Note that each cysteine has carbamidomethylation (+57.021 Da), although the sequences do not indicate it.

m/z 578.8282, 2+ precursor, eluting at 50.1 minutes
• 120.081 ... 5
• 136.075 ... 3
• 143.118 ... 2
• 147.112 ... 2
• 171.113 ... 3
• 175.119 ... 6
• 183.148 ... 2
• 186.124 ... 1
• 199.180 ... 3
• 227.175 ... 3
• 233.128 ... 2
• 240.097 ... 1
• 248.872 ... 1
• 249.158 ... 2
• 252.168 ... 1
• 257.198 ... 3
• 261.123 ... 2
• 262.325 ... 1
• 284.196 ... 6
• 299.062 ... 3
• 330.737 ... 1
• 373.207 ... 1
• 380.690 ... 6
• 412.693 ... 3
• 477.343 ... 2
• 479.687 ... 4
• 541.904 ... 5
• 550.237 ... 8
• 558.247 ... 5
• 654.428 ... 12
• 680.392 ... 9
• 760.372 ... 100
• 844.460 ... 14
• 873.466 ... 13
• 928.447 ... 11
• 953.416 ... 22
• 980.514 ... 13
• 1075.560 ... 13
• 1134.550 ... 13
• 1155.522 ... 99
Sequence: GLLLPLCQSR
How sure: near certain
Competing matches: nothing close
Modified residues: only the fixed ones
Theoretical neutral mass: 1155.6434 Da
Error: -1.4 ppm
Share of listed intensity explained: 36%
Backbone bonds with an ion: 5 of 9
Protein match: Bystin (CHLRE_01g063267v5, A0A2K3E8G9)
Species: Chlamydomonas reinhardtii
Observed mass: 1155.642 Da
Assignments: [(143.118, "a2"), (171.113, "b2"), (175.119, "y1"), (284.196, "b3"), (380.690, "y6(2+)"), (550.237, "y4"), (760.372, "y6"), (873.466, "y7")]

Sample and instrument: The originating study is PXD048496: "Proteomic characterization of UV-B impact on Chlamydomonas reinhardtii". Derived from Chlamydomonas reinhardtii. Sample details: material: cells, membrane-enriched pellet; treatment: control (UV-B blocked); time: 16 h; medium: High Salt Medium. Digestion protease: trypsin. What were the spectra measured on? Q Exactive HF.